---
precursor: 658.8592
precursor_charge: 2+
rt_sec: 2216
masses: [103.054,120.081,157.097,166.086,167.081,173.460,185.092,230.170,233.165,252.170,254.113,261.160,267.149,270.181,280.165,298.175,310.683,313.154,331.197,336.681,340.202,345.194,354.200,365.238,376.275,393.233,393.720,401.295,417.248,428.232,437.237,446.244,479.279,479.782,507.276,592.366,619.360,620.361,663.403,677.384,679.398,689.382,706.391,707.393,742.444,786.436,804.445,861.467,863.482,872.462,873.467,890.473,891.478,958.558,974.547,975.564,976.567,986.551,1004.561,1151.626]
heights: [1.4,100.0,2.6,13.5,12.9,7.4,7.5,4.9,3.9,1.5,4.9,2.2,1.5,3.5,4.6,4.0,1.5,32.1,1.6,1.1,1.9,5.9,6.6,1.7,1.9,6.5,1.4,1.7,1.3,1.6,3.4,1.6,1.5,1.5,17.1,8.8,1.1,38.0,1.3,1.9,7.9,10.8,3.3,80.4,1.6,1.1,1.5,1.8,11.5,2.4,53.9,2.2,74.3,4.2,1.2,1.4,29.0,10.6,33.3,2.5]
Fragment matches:
ion	m/z
imm F	120.081
internal SP-CO	157.097
y1	166.086
internal SP-H2O	167.081
internal SP	185.092
whole tag	230.170
internal IF-CO	233.165
internal IF	261.160
internal LSP-H2O	280.165
internal LSP	298.175
y2	313.154
a1	365.238
b1	393.233
a2	479.279
b2	507.276
a3	592.366
b3	620.361
a4	679.398
b4-H2O	689.382
b4	707.393
b5-H2O	786.436
b5	804.445
a6	863.482
b6-H2O	873.467
b6	891.478
a7	976.567
b7-H2O	986.551
b7	1004.561
b8	1151.626
Leading candidate: (+229.16)-YNLSPSIFF (confident)
Molecular formula: C62[13C]4H94N11[15N]O16 | Monoisotopic mass: 1315.7015 Da | Precursor error: +1.8 ppm | Matched intensity: 88% | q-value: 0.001 | Source protein: Sorbitol dehydrogenase (SORD, Q00796) | Taxon: Homo sapiens | Measured neutral mass: 1315.704 Da | Cleavage: one end was not made by the enzyme | Stretches of unproven order: none

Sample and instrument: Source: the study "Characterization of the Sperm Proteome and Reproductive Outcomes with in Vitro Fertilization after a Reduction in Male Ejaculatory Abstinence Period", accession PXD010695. organism=Homo sapiens. The sample: material: sperm from semen; clinical group: normal. Proteolysis was carried out with trypsin. Instrument: Orbitrap Fusion (fragmentation by HCD).